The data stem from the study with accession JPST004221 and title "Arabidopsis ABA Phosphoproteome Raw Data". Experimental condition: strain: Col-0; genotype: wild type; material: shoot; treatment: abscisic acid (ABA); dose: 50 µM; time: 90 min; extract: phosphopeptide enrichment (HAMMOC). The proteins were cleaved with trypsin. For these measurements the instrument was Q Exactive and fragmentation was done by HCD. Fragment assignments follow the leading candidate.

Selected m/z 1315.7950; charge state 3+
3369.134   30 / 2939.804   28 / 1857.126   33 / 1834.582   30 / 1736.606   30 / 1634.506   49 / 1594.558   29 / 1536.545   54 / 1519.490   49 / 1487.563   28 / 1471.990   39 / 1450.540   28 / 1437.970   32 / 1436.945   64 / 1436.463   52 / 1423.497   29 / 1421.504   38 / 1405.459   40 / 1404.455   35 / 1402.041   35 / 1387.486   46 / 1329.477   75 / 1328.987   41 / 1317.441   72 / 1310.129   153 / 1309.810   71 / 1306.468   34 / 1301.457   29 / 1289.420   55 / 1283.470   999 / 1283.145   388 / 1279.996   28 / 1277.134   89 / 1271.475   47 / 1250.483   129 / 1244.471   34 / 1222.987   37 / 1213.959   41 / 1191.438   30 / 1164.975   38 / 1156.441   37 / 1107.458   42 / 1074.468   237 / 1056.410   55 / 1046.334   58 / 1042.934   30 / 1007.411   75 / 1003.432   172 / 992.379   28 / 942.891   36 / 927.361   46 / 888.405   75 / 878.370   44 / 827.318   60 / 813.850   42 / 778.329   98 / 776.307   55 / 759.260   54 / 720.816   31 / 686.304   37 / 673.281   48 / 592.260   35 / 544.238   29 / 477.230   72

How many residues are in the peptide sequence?
The peptide is 34 residues long.

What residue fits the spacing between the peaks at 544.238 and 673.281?
Gap of 129.043 observed, consistent with residue mass 129.043 for glutamate (E).

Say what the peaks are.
{"y4": 477.230, "y5 +D": 592.260, "y6 +S[+79.9663]": 759.260, "y9 +GDD": 1046.334, "y11 +NE": 1289.420, "y12 +D": 1404.455, "y13 +D": 1519.490, "y14 +D": 1634.506, "y16 +AE": 1834.582, "y25++": 1436.463, "y26++ +A": 1471.990, "b4": 544.238, "b5 +E": 673.281, "b7 +SK": 888.405, "b8 +D": 1003.432, "b9 +A": 1074.468, "b12++ +PAE": 686.304, "b14++ +S[+79.9663]D": 827.318, "b16++ +AE": 927.361, "b18++ +EE": 1056.410, "b20++ +AE": 1156.441, "b21++ +D": 1213.959, "b22++ +D": 1271.475, "b23++ +D": 1328.987, "b25++ +NE": 1450.540, "b27++ +GD": 1536.545, "y7-H3PO4": 776.307, "y11-H3PO4": 1191.438, "y12-H3PO4": 1306.468, "y13-H3PO4": 1421.504, "y16-H3PO4": 1736.606, "y25-H3PO4++": 1387.486, "b13-H3PO4++": 720.816, "b14-H3PO4++": 778.329, "b15-H3PO4++": 813.850, "b16-H3PO4++": 878.370, "b17-H3PO4++": 942.891, "b18-H3PO4++": 1007.411, "b19-H3PO4++": 1042.934, "b20-H3PO4++": 1107.458, "b21-H3PO4++": 1164.975, "b23-H3PO4++": 1279.996, "b27-H3PO4++": 1487.563, "precursor-H3PO4+++": 1283.145, "precursor-H2O+++": 1309.810, "precursor-NH3+++": 1310.129, "precursor-H3PO4+++ isotope": 1283.470, "y12 isotope": 1405.459}

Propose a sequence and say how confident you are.
1. REEEESKDAPAES[+79.9663]DAEEEAEDDDNEGDDS[+79.9663]DNESK, good, 95%

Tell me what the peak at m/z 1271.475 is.
The signal at m/z 1271.475 is annotated b22++: the first 22 residues (REEEESKDAPAESDAEEEAEDD), charge 2+.